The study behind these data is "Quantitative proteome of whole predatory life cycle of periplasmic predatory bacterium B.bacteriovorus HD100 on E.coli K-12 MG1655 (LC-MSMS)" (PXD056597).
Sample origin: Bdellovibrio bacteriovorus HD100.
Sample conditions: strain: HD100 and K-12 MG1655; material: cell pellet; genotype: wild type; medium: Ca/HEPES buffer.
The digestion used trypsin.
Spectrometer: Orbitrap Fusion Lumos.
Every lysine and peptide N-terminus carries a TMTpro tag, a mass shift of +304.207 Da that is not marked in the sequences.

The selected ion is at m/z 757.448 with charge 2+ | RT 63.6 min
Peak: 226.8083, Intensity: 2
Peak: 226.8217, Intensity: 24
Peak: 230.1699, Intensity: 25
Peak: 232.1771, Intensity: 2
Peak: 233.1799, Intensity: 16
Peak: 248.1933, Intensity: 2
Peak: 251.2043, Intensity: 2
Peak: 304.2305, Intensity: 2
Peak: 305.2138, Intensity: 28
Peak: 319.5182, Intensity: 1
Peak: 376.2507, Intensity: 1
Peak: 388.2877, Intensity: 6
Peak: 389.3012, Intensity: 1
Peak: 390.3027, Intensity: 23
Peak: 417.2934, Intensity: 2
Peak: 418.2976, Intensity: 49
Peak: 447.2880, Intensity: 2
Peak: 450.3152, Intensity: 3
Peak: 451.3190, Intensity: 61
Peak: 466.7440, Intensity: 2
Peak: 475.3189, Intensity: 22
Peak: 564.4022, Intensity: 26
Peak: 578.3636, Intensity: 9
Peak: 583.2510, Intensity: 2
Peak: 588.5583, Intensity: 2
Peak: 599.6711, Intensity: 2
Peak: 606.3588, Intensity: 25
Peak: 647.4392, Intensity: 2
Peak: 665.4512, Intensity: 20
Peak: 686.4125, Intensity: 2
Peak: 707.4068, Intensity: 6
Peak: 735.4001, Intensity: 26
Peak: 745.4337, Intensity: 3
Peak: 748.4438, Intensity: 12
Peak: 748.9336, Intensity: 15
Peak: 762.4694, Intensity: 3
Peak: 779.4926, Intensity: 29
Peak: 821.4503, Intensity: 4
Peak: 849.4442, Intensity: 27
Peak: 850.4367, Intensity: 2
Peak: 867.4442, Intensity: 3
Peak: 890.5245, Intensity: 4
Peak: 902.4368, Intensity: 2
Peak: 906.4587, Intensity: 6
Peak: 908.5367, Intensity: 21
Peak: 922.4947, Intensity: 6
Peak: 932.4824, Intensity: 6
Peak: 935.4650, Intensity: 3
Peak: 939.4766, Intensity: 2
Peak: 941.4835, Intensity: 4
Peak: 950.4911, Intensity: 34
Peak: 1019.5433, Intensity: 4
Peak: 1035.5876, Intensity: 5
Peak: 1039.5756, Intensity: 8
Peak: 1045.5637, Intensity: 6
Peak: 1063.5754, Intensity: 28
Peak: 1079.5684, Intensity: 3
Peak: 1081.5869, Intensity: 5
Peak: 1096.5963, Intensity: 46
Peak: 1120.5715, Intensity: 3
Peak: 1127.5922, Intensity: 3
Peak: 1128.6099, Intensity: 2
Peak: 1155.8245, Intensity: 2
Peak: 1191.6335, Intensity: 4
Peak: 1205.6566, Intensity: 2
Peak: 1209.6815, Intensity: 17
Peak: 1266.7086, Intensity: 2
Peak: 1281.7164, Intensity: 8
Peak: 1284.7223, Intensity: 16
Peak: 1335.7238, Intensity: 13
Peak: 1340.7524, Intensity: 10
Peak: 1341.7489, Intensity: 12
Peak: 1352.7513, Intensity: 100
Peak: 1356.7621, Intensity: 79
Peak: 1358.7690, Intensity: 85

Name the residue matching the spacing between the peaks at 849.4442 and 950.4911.
The gap amounts to 101.0469; the matching residue is threonine (T) at residue mass 101.0477.

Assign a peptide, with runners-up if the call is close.
LGMENTLK (99%)

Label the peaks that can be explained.
tag ion: 305.2138
a1: 390.3027
b1: 418.2976
y1: 451.3190
b2: 475.3189
y2: 564.4022
a3: 578.3636
b3: 606.3588
y3-H2O: 647.4392
y3: 665.4512
a4: 707.4068
b4: 735.4001
p-H2O++: 748.4438
p-NH3++: 748.9336
y4-NH3: 762.4694
y4: 779.4926
a5: 821.4503
b5: 849.4442
y5-H2O: 890.5245
y5: 908.5367
a6: 922.4947
b6-H2O: 932.4824
b6: 950.4911
a7: 1035.5876
y6: 1039.5756
b7-H2O: 1045.5637
b7: 1063.5754
y7-NH3: 1079.5684
y7: 1096.5963